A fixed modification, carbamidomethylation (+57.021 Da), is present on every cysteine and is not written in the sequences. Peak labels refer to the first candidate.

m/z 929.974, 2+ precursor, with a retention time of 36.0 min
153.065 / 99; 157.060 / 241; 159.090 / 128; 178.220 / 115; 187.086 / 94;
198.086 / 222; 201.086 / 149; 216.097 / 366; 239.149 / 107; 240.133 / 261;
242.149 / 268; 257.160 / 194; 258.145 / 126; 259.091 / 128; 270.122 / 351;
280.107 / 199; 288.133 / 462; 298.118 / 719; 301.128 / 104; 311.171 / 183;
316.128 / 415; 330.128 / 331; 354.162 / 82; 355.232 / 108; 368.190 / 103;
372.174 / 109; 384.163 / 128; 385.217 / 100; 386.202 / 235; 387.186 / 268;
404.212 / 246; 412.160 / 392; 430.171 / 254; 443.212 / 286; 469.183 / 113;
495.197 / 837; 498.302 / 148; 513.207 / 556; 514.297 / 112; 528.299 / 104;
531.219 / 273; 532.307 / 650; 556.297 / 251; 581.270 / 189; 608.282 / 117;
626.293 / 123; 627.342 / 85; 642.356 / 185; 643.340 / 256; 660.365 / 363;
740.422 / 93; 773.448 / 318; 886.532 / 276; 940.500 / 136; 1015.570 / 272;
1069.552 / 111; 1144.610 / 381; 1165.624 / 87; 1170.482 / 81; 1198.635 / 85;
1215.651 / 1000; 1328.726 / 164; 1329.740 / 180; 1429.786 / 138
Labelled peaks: 159.090 imm(W), 198.086 int NT-H2O, 201.086 int AE, 216.097 int NT, 242.149 int IQ, 257.160 int QK, 258.145 y2-H2O, 259.091 int EE, 288.133 a2, 298.118 b2-H2O, 301.128 int WN, 316.128 b2, 330.128 int AEE, 354.162 int EEI-H2O, 355.232 int IIQ, 372.174 int EEI, 385.217 int QKQ, 386.202 y3-H2O, 387.186 y3-NH3, 404.212 y3, 412.160 b3-H2O, 430.171 b3, 443.212 int IAEE, 498.302 int IQKQ, 513.207 b4-H2O, 514.297 y4-H2O, 531.219 b4, 532.307 y4, 626.293 b5-H2O, 642.356 y5-H2O, 643.340 y5-NH3, 660.365 y5, 773.448 y6, 886.532 y7, 1015.570 y8, 1144.610 y9, 1198.635 y10-NH3, 1215.651 y10, 1328.726 y11, 1329.740 y11 M+1, 1429.786 y12
Call: EWNTIAEEIIQKQEK
Est. probability: 99%
Alternative assignments: none in contention
PTMs: none
Theoretical neutral mass: 1857.9472 Da
Intensity explained: 73%
Bond coverage: 11 of 14
From protein: DNA repair protein RadA (radA, A5FLR3)
Protein's organism: Flavobacterium johnsoniae
Residues the ladder does not order: E1-W2, Q13-K15

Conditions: The origin of the sample is Flavobacterium johnsoniae UW101. Recorded for this sample: strain: UW101; material: soluble fraction; extract: SDS-PAGE gel bands, trypsin digest. The digest was prepared with trypsin. The measurements were made on Orbitrap Fusion Lumos.